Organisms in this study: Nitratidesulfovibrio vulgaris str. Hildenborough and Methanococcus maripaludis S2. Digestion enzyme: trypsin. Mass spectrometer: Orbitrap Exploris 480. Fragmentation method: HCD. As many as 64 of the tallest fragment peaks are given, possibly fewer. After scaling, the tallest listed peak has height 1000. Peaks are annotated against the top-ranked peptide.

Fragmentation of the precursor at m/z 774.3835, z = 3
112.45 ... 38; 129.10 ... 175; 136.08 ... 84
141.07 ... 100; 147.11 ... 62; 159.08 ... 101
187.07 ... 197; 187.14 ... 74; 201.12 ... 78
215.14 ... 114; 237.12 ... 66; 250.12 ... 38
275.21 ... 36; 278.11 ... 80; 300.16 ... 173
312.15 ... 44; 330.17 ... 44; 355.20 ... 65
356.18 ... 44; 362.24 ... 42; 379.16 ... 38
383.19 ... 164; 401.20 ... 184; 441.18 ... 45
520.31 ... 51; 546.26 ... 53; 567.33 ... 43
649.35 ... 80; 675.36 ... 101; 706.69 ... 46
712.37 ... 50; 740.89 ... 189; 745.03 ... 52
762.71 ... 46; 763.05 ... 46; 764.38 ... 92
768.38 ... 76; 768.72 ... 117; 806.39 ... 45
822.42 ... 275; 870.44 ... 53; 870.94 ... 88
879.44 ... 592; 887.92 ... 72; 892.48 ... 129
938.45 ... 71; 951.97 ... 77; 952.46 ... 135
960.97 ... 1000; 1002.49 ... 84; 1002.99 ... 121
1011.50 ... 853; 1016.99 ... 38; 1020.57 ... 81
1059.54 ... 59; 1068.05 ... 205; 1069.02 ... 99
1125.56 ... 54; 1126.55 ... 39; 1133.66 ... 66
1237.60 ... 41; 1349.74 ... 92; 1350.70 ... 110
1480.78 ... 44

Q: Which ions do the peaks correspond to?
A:
147.11,y1
275.21,y2
362.24,y3
520.31,y5
649.35,y6
764.38,y7
892.48,y8
1020.57,y9
1133.66,y10
567.33,y10 2+
1349.74,y12
675.36,y12 2+
1480.78,y13
740.89,y13 2+
822.42,y14 2+
879.44,y15 2+
960.97,y16 2+
1011.50,y17 2+
1068.05,y18 2+
712.37,y18 3+
1125.56,y19 2+
187.07,b2
300.16,b3
401.20,b4
129.10,y1-H2O
870.44,y15-H2O 2+
870.94,y15-NH3 2+
951.97,y16-H2O 2+
952.46,y16-NH3 2+
1002.49,y17-H2O 2+
1002.99,y17-NH3 2+
1059.54,y18-NH3 2+
383.19,b4-H2O
546.26,b5-H2O
159.08,a2
768.38,p-H2O 3+
768.72,p-NH3 3+
187.14,int LT-CO
215.14,int LT
250.12,int YN-CO
278.11,int YN
312.15,int DLT-H2O
330.17,int DLT
379.16,int TYN
441.18,int YNY
136.08,immonium Y

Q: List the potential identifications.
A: ADLTYNYMSELKKDESASKK
Assignment confidence: 0.99